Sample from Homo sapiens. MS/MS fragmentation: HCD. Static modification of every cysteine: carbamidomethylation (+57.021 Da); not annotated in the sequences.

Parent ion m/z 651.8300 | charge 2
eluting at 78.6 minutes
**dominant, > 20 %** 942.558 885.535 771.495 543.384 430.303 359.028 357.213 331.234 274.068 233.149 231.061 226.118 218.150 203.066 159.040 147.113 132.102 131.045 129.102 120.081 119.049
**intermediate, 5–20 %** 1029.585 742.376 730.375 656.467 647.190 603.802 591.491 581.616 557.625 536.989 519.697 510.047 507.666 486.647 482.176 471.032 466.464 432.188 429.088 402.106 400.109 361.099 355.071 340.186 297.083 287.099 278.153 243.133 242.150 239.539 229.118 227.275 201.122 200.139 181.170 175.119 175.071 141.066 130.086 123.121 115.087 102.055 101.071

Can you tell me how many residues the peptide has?
12 amino acid residues.

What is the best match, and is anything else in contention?
[+43.0058]-DDSGNDIIVLAK
Match probability: 99%

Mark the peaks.
m/z 129.102: y(1)-H2O
m/z 130.086: y(1)-NH3
m/z 131.045: a(1)
m/z 147.113: y(1)
m/z 159.040: b(1)
m/z 175.071: internal DS-CO
m/z 200.139: y(2)-H2O
m/z 201.122: y(2)-NH3
m/z 203.066: internal DS
m/z 218.150: y(2)
m/z 229.118: internal DI
m/z 274.068: b(2)
m/z 287.099: internal GND
m/z 331.234: y(3)
m/z 361.099: b(3)
m/z 400.109: b(4)-H2O
m/z 430.303: y(4)
m/z 543.384: y(5)
m/z 647.190: b(6)
m/z 656.467: y(6)
m/z 771.495: y(7)
m/z 885.535: y(8)
m/z 942.558: y(9)
m/z 1029.585: y(10)

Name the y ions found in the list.
y1, y2, y3, y4, y5, y6, y7, y8, y9 and y10.